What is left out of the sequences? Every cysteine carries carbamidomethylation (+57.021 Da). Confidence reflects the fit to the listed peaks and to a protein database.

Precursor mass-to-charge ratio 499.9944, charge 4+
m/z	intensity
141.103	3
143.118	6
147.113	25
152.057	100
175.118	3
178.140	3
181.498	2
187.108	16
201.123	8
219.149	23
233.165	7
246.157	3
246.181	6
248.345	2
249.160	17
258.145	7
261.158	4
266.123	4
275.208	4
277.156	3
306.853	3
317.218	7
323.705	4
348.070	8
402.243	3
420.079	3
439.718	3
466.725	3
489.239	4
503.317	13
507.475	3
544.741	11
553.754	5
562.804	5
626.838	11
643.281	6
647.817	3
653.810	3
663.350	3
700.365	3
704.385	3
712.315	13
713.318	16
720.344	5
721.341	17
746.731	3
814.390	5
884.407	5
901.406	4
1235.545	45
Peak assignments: y1 +K at 147.113 | y2 +V at 246.181 | y3 +A at 317.218 | y5 +SV at 503.317 | y6 +C at 663.350 | b2 +FL at 261.158 | b9++ at 553.754 | b10 +E at 1235.545 | a2 at 233.165 | internal SVA at 258.145
Top hit: FLQEHNHAEEVCSVAVK
Match probability: 0.99
Mods: only the fixed ones; Error: +0.6 ppm; Share of listed intensity explained: 26%; Bonds covered: 8 of 16; Source protein: NUP160 middle TPR domain-containing protein (npp-6, Q8T8M4); Protein positions: 973-989; Protein's organism: Caenorhabditis elegans; Measured neutral mass: 1995.948 Da; Order not fixed by the main ion series: F1-L2, Q3-E9, S13-V14

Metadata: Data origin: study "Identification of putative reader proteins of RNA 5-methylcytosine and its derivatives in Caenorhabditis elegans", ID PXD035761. Organism(s): Caenorhabditis elegans. Sample details: material: whole worm lysate, RNA bait pulldown; time: gravid adult; medium: NGM plates with E. coli HB101. The digestion used trypsin. Acquisition instrument: Q Exactive. Peaks come from MaxQuant's processed lists, in which most multiply charged fragments are given as 1+.